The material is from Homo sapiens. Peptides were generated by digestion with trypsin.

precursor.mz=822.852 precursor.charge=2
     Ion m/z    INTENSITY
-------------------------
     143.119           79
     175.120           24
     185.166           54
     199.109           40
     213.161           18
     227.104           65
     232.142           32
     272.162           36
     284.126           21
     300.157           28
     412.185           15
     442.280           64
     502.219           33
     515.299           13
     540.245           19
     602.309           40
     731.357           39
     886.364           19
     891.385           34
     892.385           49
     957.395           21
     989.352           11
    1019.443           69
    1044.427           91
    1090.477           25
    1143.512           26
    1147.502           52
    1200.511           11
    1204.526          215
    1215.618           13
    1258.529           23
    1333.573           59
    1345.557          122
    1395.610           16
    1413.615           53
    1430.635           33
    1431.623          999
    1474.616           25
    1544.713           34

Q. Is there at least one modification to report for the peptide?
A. Reportable modification: yes; carbamidomethylation on the N-terminus and carbamidomethylation on C12.

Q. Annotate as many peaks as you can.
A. 1345.557: y11 | 1044.427: y8 | 143.119: a1 | 1147.502: b10 | 272.162: a2 | 502.219: b4 | 300.157: b2 | 1143.512: y9 | 1474.616: y12 | 175.120: y1 | 1258.529: y10 | 957.395: y7 | 886.364: y6

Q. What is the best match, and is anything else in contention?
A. [Carbamidomethyl]-LESDVSAQMEYC[Carbamidomethyl]R (confidence 85%)